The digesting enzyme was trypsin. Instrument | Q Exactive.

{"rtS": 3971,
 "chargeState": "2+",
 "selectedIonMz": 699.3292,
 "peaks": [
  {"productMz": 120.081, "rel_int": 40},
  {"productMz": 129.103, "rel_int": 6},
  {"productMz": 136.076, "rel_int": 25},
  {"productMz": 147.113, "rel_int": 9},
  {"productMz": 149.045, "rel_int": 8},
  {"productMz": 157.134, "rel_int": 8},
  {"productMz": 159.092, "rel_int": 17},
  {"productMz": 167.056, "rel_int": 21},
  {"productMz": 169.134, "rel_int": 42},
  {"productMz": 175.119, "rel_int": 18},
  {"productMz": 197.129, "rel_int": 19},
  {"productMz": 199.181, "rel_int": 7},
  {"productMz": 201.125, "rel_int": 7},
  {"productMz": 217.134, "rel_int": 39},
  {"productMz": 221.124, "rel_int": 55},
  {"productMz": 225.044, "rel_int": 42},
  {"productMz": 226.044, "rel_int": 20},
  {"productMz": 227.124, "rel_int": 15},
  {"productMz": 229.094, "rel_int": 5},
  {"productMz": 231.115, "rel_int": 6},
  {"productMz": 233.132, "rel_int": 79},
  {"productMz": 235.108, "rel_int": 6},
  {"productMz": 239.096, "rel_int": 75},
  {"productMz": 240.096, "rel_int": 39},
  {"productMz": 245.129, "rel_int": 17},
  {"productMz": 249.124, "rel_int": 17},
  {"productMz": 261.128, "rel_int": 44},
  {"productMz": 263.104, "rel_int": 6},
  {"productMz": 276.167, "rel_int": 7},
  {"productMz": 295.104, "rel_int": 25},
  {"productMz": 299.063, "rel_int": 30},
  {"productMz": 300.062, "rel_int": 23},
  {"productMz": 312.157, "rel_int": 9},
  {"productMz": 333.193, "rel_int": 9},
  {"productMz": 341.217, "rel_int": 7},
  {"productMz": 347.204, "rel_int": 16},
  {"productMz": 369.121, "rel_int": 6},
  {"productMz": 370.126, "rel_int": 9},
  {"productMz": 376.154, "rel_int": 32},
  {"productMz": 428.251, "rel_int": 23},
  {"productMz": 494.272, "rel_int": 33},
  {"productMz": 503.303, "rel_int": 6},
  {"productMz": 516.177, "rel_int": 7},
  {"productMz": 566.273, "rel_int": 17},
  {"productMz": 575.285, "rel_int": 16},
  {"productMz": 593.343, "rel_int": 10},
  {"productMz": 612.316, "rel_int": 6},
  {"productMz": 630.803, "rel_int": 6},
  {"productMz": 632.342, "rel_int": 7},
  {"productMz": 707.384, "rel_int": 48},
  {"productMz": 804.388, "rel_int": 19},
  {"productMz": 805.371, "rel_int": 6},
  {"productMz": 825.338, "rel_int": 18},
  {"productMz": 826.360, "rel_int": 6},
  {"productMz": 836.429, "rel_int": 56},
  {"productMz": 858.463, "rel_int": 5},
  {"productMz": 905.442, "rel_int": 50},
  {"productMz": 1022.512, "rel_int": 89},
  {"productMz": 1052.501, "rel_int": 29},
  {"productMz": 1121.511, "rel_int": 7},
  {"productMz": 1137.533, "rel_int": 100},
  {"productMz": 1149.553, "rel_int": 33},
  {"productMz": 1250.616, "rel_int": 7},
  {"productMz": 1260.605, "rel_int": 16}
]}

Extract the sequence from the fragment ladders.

For the precursor at m/z 699.3292 in charge state 2+, the neutral mass is 1396.644 Da.

y ladder (C-terminus first), start = water + proton (19.018):
y1 175.119: +156.101 = R
y2 276.167: +101.048 = T
y3 347.204: +71.037 = A
y4 494.272: +147.068 = F
y5 593.343: +99.071 = V
y6 707.384: +114.041 = N
y7 836.429: +129.045 = E
y8 1022.512: +186.083 = W
y9 1137.533: +115.021 = D
y10 1250.616: +113.083 = L/I
Intact peptide (MH+) less the final y ion: 147.04 = M(+15.99)

Reading from the N-terminal end, the b series starts at a proton (1.007):
b2 261.128: +260.121 = maybe L/I + M(+15.99), or P + Y; order not shown
b3 376.154: +115.026 = D

M[Oxidation]LDWENVFATR matches; calculated mass 1396.645 Da. The steps do not tell L from I, so the letters chosen there are not shown by the ladders.

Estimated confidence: very strong
Annotated peaks: 1137.533 -> y9, 1022.512 -> y8, 233.132 -> a2, 836.429 -> y7, 707.384 -> y6, 261.128 -> b2, 120.081 -> Imm-F, 494.272 -> y4, 376.154 -> b3, 197.129 -> b2-64, 175.119 -> y1, 159.092 -> Imm-W, 347.204 -> y3, 593.343 -> y5, 312.157 -> b3-64, 276.167 -> y2, 1250.616 -> y10